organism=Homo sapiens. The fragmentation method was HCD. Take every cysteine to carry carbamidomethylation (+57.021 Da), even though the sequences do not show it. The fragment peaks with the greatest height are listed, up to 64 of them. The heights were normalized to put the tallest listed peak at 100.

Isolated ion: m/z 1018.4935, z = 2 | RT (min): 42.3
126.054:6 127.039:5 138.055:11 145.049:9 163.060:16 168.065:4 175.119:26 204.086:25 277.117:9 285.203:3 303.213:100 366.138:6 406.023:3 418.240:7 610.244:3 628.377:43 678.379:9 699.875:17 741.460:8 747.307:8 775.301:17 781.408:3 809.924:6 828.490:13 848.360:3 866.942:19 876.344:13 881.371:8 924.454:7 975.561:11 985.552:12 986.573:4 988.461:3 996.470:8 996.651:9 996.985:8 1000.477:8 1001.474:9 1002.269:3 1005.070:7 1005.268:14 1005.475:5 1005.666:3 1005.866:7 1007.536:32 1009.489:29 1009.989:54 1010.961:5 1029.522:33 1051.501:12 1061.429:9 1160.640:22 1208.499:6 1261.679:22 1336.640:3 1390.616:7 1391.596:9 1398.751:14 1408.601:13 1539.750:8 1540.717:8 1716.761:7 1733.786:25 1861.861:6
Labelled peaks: 175.119 [y1 +R], 303.213 [y2 +K], 418.240 [y3 +D], 628.377 [y5 +PI], 741.460 [y6 +L], 828.490 [y7 +S], 975.561 [y8 +F], 1160.640 [y10 +GQ], 1261.679 [y11 +T], 1398.751 [y12 +H], 699.875 [y12²⁺], 781.408 [y13²⁺ +Y], 809.924 [y14²⁺ +G], 866.942 [y15²⁺ +N], 924.454 [y16²⁺ +D], 775.301 [b7], 876.344 [b8 +T], 1061.429 [b10 +GQ], 1208.499 [b11 +F], 1408.601 [b13 +SL], 1733.786 [b16 +PID], 1861.861 [b17 +K], 285.203 [y2-H2O], 1390.616 [b13-H2O], 1391.596 [b13-NH3], 1716.761 [b16-NH3], 747.307 [a7], 1009.489 [parent-H2O²⁺], 1009.989 [parent-NH3²⁺]
Suggested sequence: TSDNGYHTGQFSLPIDKR
Reliability: firm, 99%
Precursor mass error: -1.7 ppm
Bonds covered: 14 of 17
From protein: N-acetylglucosamine-6-sulfatase (GNS, P15586)
Protein positions: 324-341
Species: Homo sapiens
Order not shown by the fragments: T1-S2, G9-Q10, P14-I15